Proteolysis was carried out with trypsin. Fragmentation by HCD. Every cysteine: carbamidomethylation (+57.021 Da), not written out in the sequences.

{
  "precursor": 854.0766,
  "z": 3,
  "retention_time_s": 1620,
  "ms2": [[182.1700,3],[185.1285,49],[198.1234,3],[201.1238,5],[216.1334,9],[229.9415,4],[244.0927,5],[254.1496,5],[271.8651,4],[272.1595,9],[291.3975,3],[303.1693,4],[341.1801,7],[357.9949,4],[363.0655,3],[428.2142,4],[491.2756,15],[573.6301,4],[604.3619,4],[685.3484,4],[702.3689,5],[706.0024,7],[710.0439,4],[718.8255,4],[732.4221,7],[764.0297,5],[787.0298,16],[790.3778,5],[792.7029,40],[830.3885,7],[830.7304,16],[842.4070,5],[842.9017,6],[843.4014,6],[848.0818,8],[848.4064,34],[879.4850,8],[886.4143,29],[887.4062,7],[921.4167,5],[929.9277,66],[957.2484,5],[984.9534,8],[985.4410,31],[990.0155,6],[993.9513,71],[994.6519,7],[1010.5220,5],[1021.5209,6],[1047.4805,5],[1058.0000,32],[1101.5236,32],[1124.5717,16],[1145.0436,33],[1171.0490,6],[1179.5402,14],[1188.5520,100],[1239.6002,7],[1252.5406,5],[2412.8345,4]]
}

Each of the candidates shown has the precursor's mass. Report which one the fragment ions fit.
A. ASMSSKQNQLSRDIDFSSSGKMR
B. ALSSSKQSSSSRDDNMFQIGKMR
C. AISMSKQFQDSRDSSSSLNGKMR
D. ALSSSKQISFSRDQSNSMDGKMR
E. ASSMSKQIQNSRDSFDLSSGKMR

B = ALSSSKQSSSSRDDNMFQIGKMR.

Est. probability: 99%
Annotation: 1188.5520 y(21)(2+), 993.9513 y(17)(2+), 929.9277 y(16)(2+), 185.1285 b(2), 792.7029 y(21)(3+), 848.4064 precursor-NH3(3+), 1145.0436 y(20)(2+), 1058.0000 y(18)(2+), 1101.5236 y(19)(2+), 985.4410 y(17)-NH3(2+), 886.4143 y(15)(2+), 1124.5717 y(9), 491.2756 y(4), 1179.5402 y(21)-H2O(2+), 216.1334 internal SK, 272.1595 b(3), 848.0818 precursor-H2O(3+), 879.4850 y(7), 984.9534 y(17)-H2O(2+), 732.4221 y(6), 1239.6002 y(10), 341.1801 b(4)-H2O, 843.4014 y(14)(2+) 13C, 842.9017 y(14)(2+), 921.4167 y(16)-NH3(2+), 201.1238 internal LS, 254.1496 b(3)-H2O, 702.3689 b(7), 790.3778 y(13)-H2O(2+), 1010.5220 y(8), 718.8255 b(14)(2+), 604.3619 y(5), 685.3484 b(7)-NH3, 428.2142 b(5)-H2O, 198.1234 internal SK-H2O